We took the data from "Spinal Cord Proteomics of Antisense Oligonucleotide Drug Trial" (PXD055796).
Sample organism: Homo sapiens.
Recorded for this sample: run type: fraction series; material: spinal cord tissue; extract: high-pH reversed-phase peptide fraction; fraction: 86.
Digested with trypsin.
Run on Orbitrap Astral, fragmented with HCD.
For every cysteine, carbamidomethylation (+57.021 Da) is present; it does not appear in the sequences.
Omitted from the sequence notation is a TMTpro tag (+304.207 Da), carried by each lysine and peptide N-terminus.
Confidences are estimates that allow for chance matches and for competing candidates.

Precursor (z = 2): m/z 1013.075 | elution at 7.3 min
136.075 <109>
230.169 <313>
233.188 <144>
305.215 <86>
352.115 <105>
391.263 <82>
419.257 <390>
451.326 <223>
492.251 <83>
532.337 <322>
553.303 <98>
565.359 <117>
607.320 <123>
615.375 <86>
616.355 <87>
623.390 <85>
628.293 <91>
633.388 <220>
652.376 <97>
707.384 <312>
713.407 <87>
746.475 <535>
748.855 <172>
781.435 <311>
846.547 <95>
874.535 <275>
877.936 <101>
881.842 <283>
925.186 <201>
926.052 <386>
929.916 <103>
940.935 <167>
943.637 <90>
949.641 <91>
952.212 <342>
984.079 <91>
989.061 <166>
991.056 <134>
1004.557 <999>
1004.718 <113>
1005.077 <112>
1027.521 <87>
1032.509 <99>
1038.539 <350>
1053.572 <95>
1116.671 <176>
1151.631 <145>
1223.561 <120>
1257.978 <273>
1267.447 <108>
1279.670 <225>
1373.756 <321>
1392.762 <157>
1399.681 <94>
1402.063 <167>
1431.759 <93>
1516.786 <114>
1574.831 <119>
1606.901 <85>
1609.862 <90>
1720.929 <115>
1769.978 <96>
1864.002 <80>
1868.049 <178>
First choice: NLTLQLEQESNK (prob. 0.99)
Mods: only the fixed ones; Formula: C75[13C]14H151N19[15N]4O29; Monoisotopic mass: 2024.1399 Da; Explained intensity: 47%; Source protein: Rho-associated protein kinase 1 (ROCK1, Q13464); Protein positions: 771-782; Measured neutral mass: 2024.135 Da; Residues whose order the peaks leave open: none
Labelled peaks: 1004.557: prec-NH3++, 746.475: b4, 419.257: b1, 1038.539: y6, 532.337: b2, 1373.756: b9, 781.435: y4, 874.535: b5, 1279.670: y8, 451.326: y1, 633.388: b3, 1116.671: b7, 1392.762: y9, 1151.631: y7, 1574.831: b11, 565.359: y2, 616.355: b3-NH3, 305.215: whole tag, 615.375: b3-H2O, 1606.901: y11, 391.263: a1